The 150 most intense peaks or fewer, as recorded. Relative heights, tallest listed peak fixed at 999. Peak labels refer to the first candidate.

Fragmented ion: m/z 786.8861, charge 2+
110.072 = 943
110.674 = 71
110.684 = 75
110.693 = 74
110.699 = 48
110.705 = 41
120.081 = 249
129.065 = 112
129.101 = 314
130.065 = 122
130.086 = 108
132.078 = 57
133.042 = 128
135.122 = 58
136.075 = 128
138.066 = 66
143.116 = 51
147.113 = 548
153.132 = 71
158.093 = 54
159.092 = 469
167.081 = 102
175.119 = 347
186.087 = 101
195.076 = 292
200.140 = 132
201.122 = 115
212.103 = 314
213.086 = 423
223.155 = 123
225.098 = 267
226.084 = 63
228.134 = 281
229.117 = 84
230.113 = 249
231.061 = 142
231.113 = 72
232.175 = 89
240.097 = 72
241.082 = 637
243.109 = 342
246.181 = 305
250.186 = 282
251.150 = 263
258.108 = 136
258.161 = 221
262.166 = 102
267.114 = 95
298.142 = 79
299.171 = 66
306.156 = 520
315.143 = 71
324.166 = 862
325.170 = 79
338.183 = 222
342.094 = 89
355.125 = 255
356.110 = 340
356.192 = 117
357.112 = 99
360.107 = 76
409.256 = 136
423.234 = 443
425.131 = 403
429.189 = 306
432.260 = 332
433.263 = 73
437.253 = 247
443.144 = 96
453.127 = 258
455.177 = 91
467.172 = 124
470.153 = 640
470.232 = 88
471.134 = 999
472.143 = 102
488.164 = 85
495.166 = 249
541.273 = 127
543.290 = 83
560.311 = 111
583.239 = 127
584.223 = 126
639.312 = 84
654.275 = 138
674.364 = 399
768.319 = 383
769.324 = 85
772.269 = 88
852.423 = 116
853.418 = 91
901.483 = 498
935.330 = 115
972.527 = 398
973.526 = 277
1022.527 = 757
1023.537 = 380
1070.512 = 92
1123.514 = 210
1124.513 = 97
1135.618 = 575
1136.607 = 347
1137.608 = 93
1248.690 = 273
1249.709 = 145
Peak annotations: 147.11 y1; 246.18 y2; 432.26 y3; 560.31 y4; 674.36 y5; 901.48 y7; 972.53 y8; 258.11 b2; 488.16 b4; 129.10 y1-H2O; 130.09 y1-NH3; 543.29 y4-NH3; 240.10 b2-H2O; 241.08 b2-NH3; 355.13 b3-H2O; 356.11 b3-NH3; 470.15 b4-H2O; 471.13 b4-NH3; 583.24 b5-H2O; 584.22 b5-NH3; 654.28 b6-H2O; 768.32 b7-H2O; 1123.51 b10-H2O; 230.11 a2; 299.17 LAN internal; 356.19 INQ internal; 429.19 NQW internal; 470.23 NINQ internal; 159.09 W immonium; 357.11 b3-NH3+i; 433.26 y3+i; 769.32 b7-H2O+i; 973.53 y8+i; 1124.51 b10-H2O+i
Candidate: QEDDLANINQWVK
Certainty: 0.99
Modified residues: none; Chemical formula: C68H105N19O24; Calculated mass: 1571.7580 Da; Precursor error: -0.2 ppm; Intensity explained: 40%; Species: Homo sapiens

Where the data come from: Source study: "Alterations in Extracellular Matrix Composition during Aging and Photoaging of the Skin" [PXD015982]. The sample derives from Homo sapiens. Recorded for this sample: material: skin, inner arm (sun-protected); extract: cellular fraction (NaCl/CHAPS). Proteins were proteolysed with trypsin. MS/MS acquired on LTQ Orbitrap Velos.